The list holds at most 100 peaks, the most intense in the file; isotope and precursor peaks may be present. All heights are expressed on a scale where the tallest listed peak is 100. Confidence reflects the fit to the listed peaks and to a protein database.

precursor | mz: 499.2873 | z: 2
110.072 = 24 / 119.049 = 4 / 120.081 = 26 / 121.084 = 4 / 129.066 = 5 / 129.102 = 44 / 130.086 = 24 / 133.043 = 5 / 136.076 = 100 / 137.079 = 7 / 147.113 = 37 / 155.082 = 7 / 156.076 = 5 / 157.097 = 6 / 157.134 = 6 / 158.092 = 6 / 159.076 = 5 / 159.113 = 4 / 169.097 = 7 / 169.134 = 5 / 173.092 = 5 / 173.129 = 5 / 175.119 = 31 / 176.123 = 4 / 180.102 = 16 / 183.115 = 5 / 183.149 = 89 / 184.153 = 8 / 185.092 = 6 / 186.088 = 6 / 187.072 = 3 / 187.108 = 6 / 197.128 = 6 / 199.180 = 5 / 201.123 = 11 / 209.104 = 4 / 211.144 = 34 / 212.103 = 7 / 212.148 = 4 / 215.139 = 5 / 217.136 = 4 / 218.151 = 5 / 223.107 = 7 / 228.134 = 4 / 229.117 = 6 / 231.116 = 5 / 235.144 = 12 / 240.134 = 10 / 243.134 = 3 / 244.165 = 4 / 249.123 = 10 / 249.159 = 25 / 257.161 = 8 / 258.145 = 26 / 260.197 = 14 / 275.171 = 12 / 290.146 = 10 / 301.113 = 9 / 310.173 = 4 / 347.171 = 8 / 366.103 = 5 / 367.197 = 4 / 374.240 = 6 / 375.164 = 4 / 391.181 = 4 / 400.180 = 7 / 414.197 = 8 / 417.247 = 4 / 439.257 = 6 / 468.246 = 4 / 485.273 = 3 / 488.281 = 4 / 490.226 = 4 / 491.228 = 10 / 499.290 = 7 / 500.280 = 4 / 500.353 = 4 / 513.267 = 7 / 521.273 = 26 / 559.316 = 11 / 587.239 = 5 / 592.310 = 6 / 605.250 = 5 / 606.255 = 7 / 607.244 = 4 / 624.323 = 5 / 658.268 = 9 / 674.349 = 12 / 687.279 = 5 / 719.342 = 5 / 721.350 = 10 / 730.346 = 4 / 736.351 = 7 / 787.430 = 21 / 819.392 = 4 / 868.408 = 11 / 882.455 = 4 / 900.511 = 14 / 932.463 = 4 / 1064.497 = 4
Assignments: y_1 +K = 147.113, y_2 +Q = 275.171, y_3 +V = 374.240, y_4 +N = 488.281, y_5 +A = 559.316, y_6 +D = 674.349, y_7 +L = 787.430, y_8 +L = 900.511, b_2 +PL = 211.144, b_4 +LD = 439.257, y_1-18 = 129.102, y_1-17 = 130.086, y_2-18 = 257.161, y_2-17 = 258.145, a_2 = 183.149, prec^2 = 499.290, int DAN = 301.113, int DANV = 400.180, int LDAN = 414.197, a_2 M+1 = 184.153, b_2 M+1 = 212.148
What it could be:
1. PLLDANVQK: high, 99%
PTMs: none
Precursor error: -0.3 ppm
Explained intensity: 37%
Backbone bonds with an ion: 8 of 8
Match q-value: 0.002
Measured neutral mass: 996.560 Da
Order not shown by the fragments: none

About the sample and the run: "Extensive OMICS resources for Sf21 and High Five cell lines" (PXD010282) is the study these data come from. Species in the dataset: Spodoptera frugiperda and Trichoplusia ni. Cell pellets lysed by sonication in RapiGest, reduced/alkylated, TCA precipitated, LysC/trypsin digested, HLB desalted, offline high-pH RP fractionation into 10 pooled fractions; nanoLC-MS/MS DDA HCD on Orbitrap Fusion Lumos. Sample details: strain: Sf21; material: cells; extract: tryptic peptides, high pH reversed-phase prefractionated; method: MaxQuant Andromeda peak list, HCD FTMS. enzyme=trypsin. Fragment peaks have been charge-reduced to 1+ wherever their charge could be determined.